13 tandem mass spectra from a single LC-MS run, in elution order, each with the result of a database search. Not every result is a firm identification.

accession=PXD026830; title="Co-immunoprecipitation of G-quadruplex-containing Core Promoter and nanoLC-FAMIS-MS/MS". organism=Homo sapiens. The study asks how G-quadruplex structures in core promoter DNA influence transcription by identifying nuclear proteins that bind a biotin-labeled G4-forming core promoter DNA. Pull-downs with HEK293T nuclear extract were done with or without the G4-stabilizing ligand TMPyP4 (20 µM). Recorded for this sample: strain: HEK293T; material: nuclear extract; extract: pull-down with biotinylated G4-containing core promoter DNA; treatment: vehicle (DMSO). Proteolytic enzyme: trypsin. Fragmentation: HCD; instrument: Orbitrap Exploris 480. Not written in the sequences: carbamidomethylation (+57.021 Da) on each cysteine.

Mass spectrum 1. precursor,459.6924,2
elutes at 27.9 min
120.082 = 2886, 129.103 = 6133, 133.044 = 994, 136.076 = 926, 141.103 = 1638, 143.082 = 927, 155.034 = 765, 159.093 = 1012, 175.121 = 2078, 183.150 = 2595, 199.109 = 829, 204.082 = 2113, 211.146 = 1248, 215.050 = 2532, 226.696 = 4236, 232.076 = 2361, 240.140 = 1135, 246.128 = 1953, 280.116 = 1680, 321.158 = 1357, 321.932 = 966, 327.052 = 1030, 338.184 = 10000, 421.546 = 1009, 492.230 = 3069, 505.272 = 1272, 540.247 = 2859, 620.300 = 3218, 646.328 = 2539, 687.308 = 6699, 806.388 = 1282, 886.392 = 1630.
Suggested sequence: ACFSDYR, probability 0.99
Interpreted peaks:
m/z 120.082: immonium F
m/z 133.044: immonium C(cam)
m/z 136.076: immonium Y
m/z 175.121: y1
m/z 204.082: a2
m/z 232.076: b2
m/z 321.158: y2-NH3
m/z 338.184: y2
m/z 540.247: y4
m/z 687.308: y5

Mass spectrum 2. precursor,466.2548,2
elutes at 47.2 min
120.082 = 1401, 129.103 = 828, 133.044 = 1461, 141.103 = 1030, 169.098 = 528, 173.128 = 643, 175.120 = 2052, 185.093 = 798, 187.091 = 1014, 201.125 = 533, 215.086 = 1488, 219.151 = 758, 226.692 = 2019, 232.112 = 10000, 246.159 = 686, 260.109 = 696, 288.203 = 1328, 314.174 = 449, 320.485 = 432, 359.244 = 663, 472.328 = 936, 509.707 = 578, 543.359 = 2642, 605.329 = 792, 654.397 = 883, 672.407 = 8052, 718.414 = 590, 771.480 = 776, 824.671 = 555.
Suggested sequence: CVEALLAR, probability 0.99
Interpreted peaks:
m/z 133.044: a1
m/z 175.120: y1
m/z 232.112: a2
m/z 246.159: y2
m/z 260.109: b2
m/z 314.174: int EAL
m/z 359.244: y3
m/z 472.328: y4
m/z 543.359: y5
m/z 654.397: y6-H2O
m/z 672.407: y6
m/z 771.480: y7

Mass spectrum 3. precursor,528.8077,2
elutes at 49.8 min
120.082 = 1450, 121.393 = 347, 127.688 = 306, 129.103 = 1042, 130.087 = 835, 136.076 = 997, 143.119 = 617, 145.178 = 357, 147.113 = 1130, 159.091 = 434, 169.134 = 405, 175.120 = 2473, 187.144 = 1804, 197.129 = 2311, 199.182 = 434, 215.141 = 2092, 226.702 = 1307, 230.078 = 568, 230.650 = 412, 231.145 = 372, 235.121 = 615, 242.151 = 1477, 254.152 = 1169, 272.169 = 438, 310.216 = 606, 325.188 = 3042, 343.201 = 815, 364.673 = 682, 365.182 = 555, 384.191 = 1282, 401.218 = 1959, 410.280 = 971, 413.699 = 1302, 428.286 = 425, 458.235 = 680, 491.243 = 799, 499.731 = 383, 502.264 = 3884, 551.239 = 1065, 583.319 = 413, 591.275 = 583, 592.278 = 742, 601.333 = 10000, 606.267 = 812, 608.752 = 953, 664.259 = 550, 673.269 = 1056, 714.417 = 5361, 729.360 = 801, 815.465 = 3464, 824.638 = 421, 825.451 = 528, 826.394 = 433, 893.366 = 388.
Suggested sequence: AGLTIVTPER, probability 0.99
Interpreted peaks:
m/z 175.120: y1
m/z 187.144: int LT-CO
m/z 197.129: int LT-H2O
m/z 215.141: int LT
m/z 242.151: b3
m/z 325.188: b4-H2O
m/z 343.201: b4
m/z 384.191: y3-NH3
m/z 401.218: y3
m/z 502.264: y4
m/z 583.319: y5-H2O
m/z 601.333: y5
m/z 714.417: y6
m/z 815.465: y7

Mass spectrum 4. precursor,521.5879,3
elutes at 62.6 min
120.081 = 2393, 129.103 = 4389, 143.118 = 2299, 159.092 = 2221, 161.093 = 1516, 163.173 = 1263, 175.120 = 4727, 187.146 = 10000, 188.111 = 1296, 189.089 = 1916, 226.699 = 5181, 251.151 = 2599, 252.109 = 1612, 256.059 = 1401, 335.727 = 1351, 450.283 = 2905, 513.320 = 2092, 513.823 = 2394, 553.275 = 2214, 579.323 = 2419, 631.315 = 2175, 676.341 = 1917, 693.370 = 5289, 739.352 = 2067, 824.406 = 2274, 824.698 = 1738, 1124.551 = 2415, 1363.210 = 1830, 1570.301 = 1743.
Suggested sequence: STLHNWMNEFKR, probability 0.99
Interpreted peaks:
m/z 120.081: immonium F
m/z 159.092: immonium W
m/z 161.093: a2
m/z 175.120: y1
m/z 189.089: b2
m/z 251.151: int LH
m/z 252.109: int HN
m/z 450.283: y3
m/z 553.275: b5
m/z 579.323: y4
m/z 676.341: y5-NH3
m/z 693.370: y5
m/z 739.352: b6
m/z 824.406: y6
m/z 1124.551: y8

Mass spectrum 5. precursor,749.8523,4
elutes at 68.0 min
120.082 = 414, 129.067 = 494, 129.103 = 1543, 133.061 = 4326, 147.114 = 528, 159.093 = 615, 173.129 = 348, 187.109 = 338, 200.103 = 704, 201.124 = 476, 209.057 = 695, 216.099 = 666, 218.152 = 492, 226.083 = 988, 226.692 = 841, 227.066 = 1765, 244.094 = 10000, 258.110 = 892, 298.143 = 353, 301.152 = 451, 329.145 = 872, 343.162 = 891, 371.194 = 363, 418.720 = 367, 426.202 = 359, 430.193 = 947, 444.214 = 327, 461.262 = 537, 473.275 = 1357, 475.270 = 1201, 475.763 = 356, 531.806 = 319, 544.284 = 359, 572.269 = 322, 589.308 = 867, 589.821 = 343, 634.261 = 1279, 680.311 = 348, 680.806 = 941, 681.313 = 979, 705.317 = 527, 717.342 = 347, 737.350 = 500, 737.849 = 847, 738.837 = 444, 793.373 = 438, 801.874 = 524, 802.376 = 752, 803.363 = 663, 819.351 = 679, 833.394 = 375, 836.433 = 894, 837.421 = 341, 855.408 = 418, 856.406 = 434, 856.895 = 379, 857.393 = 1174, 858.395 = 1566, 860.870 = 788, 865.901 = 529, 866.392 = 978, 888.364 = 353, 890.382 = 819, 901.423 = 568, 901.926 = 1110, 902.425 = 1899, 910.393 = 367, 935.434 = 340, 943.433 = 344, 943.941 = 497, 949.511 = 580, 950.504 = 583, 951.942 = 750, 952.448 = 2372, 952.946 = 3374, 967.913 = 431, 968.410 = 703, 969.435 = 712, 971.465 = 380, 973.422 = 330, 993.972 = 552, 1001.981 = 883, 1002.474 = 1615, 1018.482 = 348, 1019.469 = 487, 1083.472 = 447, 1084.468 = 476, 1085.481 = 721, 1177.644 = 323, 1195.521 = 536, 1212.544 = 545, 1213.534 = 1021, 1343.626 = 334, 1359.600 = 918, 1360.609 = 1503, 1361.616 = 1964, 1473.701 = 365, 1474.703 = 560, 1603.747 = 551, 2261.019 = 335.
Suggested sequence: VKLDHDGAILDVDEDDVEKANAPSCDR, probability 0.90
Interpreted peaks:
m/z 418.720: b8(2+)
m/z 475.270: b9(2+)
m/z 531.806: b10(2+)
m/z 589.308: b11(2+)
m/z 634.261: y5
m/z 681.313: y12(2+)
m/z 705.317: y6
m/z 738.837: y13(2+)
m/z 803.363: y14(2+)
m/z 819.351: y7
m/z 836.433: b8
m/z 860.870: y15(2+)
m/z 890.382: y8
m/z 910.393: y16(2+)
m/z 949.511: b9
m/z 967.913: y17(2+)
m/z 968.410: y17(2+) M+1
m/z 1018.482: y9
m/z 1177.644: b11
m/z 1343.626: y12-H2O
m/z 1361.616: y12
Another precursor seems to contribute: DQVTAQEIFQDNHEDGPTAK (3+), giving y1 147.114, y2 218.152, b2 244.094, b3 343.162, b4 444.214, y5 473.275, y7 717.342, y10 1083.472

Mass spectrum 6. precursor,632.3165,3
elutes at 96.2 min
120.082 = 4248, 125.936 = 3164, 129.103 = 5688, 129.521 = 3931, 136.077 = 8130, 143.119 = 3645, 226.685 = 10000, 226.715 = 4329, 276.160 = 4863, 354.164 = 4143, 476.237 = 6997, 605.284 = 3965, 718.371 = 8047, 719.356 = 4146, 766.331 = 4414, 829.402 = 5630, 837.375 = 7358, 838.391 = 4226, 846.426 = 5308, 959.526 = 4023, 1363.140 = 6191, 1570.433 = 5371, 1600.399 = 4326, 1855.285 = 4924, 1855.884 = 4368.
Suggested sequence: MEKDVYAVLQLEAEEK, probability 0.90
Interpreted peaks:
m/z 129.103: y1-H2O
m/z 136.077: immonium Y
m/z 276.160: y2
m/z 476.237: y4
m/z 605.284: y5
m/z 718.371: y6
m/z 766.331: b6
m/z 829.402: y7-NH3
m/z 837.375: b7
m/z 846.426: y7
m/z 959.526: y8

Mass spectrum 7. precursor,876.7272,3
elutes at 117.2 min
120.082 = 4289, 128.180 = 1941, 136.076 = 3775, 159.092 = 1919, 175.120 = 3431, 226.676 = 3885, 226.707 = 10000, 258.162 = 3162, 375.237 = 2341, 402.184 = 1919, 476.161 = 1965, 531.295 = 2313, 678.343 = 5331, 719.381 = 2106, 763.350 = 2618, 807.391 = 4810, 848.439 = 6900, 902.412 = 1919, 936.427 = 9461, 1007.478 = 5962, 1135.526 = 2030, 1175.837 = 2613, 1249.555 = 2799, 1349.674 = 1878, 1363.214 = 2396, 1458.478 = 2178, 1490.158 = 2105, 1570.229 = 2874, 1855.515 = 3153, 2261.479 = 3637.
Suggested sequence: WVQSICQICGFNQAEESTDSLR, probability 0.90
Interpreted peaks:
m/z 120.082: immonium F
m/z 159.092: immonium W
m/z 175.120: y1
m/z 258.162: a2
m/z 375.237: y3
m/z 402.184: int ICQ
m/z 678.343: y6
m/z 807.391: y7
m/z 902.412: b7
m/z 936.427: y8
m/z 1007.478: y9
m/z 1135.526: y10
m/z 1249.555: y11

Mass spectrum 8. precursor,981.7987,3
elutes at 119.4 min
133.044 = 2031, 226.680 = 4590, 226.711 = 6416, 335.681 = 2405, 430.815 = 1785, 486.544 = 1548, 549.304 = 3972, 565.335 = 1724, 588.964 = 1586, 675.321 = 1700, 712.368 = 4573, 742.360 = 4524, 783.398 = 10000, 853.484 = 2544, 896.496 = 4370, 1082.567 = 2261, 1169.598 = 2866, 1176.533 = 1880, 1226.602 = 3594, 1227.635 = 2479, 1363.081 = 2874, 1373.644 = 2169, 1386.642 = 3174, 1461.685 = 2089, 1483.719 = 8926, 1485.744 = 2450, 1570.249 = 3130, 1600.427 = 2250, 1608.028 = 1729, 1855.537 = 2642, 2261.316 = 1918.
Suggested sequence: TKGPENIICSCISPCGSWIAYSTVSR, probability 0.90
Interpreted peaks:
m/z 133.044: immonium C(cam)
m/z 549.304: y5
m/z 712.368: y6
m/z 742.360: y13(2+)
m/z 783.398: y7
m/z 853.484: b8
m/z 896.496: y8
m/z 1082.567: y9
m/z 1169.598: y10
m/z 1226.602: y11
m/z 1373.644: b12
m/z 1386.642: y12
m/z 1483.719: y13

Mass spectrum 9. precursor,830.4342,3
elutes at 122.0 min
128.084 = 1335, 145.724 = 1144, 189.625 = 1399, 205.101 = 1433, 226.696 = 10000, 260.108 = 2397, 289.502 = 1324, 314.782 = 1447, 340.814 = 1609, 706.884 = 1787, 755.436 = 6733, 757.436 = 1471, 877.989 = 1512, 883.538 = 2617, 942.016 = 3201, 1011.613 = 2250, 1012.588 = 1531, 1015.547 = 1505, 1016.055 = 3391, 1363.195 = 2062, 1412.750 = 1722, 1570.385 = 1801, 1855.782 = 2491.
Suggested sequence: VTMQFELEVCQLQKPDVVGIR, probability 0.90
Interpreted peaks:
m/z 706.884: y12(2+)
m/z 755.436: y7
m/z 883.538: y8
m/z 942.016: y16(2+)
m/z 1011.613: y9
m/z 1015.547: y17(2+)
m/z 1016.055: y17(2+) M+1
m/z 1412.750: y12

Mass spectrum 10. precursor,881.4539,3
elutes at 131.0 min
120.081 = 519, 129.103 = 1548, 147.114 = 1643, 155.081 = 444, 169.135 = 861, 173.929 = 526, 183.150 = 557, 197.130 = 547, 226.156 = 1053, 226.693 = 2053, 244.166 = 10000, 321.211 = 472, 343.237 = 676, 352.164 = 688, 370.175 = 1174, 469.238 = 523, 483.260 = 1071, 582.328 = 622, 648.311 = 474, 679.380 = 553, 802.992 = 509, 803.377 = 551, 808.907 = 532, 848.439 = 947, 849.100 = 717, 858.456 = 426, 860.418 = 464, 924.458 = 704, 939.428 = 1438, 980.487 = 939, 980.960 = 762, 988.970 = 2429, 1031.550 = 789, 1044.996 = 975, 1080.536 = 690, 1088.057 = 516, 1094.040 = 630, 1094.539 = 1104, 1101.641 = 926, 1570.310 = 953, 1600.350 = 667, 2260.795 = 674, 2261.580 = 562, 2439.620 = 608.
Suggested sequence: VPGSQLTLGYMEEHGFTEPILVPK, probability 0.90
Interpreted peaks:
m/z 120.081: immonium F
m/z 129.103: y1-H2O
m/z 147.114: y1
m/z 155.081: int PG
m/z 169.135: a2
m/z 197.130: b2
m/z 226.156: a3
m/z 244.166: y2
m/z 343.237: y3
m/z 370.175: int PGSQ
m/z 469.238: b5
m/z 483.260: int PGSQL
m/z 582.328: b6
m/z 848.439: y23(3+)
m/z 924.458: b17(2+)
m/z 980.487: y17(2+)
m/z 988.970: b18(2+)
m/z 1094.040: b20(2+)
m/z 1094.539: b20(2+) M+1

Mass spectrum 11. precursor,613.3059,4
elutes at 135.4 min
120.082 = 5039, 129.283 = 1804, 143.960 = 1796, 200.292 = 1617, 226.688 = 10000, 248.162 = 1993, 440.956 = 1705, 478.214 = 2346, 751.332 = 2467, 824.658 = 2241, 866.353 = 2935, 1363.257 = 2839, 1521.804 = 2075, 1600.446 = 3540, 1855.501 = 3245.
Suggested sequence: VANGQYSHLVLLAAFDCIDDTK, probability 0.60
Interpreted peaks:
m/z 120.082: immonium F
m/z 248.162: y2
m/z 478.214: y4
m/z 751.332: y6
m/z 866.353: y7

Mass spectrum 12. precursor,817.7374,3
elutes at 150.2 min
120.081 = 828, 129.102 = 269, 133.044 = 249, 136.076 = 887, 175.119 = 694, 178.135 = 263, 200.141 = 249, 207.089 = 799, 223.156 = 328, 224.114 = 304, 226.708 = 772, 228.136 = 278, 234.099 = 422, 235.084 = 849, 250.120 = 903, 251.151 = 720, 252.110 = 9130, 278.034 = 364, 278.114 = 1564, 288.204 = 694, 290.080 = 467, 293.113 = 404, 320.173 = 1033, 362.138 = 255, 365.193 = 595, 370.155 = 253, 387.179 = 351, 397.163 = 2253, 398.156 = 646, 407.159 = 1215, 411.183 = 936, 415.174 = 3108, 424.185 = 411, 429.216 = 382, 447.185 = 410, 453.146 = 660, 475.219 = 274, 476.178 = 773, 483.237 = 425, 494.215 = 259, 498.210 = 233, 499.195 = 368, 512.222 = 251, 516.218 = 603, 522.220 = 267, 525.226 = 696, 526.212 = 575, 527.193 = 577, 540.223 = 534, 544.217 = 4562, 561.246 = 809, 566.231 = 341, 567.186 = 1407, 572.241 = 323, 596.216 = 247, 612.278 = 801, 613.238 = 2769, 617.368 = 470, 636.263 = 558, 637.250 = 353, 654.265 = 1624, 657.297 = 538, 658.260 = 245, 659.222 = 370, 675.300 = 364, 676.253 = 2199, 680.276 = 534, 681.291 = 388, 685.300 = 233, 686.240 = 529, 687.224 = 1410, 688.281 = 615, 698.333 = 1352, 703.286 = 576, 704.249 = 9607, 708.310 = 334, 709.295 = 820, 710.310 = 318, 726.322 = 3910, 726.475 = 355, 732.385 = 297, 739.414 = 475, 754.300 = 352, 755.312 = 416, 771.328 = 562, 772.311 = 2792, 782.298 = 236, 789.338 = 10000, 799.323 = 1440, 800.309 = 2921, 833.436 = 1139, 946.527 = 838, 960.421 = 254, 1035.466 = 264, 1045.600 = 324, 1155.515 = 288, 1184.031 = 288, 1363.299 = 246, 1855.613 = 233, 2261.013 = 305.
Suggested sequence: WLEVDSTEPGYEVLTDSEIIR, probability 0.90
Interpreted peaks:
m/z 136.076: immonium Y
m/z 175.119: y1
m/z 288.204: y2
m/z 429.216: b3
m/z 617.368: y5
m/z 732.385: y6
m/z 833.436: y7
m/z 946.527: y8
m/z 960.421: b8
m/z 1045.600: y9

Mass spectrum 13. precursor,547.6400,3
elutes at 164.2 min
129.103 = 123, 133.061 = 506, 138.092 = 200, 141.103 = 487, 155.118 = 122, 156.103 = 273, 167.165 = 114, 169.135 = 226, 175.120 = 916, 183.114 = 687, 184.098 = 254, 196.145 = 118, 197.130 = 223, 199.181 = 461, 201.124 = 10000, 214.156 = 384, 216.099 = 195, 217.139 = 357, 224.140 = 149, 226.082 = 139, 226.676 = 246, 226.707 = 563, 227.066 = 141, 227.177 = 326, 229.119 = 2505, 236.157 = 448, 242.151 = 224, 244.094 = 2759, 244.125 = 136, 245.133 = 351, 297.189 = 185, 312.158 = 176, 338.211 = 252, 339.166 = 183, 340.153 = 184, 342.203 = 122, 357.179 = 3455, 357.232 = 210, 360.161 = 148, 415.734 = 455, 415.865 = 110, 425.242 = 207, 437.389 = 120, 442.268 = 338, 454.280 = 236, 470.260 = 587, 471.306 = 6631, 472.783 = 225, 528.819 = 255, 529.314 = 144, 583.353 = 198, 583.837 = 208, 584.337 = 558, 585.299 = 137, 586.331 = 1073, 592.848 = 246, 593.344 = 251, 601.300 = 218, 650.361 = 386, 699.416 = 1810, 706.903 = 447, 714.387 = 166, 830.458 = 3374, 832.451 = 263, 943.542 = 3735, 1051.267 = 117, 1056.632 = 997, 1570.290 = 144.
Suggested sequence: DLLDQILMLDPAKR, probability 0.99
Interpreted peaks:
m/z 175.120: y1
m/z 199.181: int LL-CO
m/z 201.124: a2
m/z 214.156: int QI-CO
m/z 216.099: int DQ-CO
m/z 217.139: int LM-CO
m/z 227.177: int LL
m/z 229.119: b2
m/z 236.157: y4(2+)
m/z 242.151: int QI
m/z 244.094: int DQ
m/z 245.133: int LM
m/z 342.203: b3
m/z 357.179: int LDQ
m/z 360.161: int MLD
m/z 415.734: y7(2+)
m/z 454.280: y4-NH3
m/z 470.260: int LLDQ
m/z 471.306: y4
m/z 528.819: y9(2+)
m/z 583.837: y10-H2O(2+)
m/z 584.337: y10-NH3(2+)
m/z 586.331: y5
m/z 592.848: y10(2+)
m/z 593.344: y10(2+) M+1
m/z 650.361: y11(2+)
m/z 699.416: y6
m/z 706.903: y12(2+)
m/z 830.458: y7
m/z 943.542: y8
m/z 1056.632: y9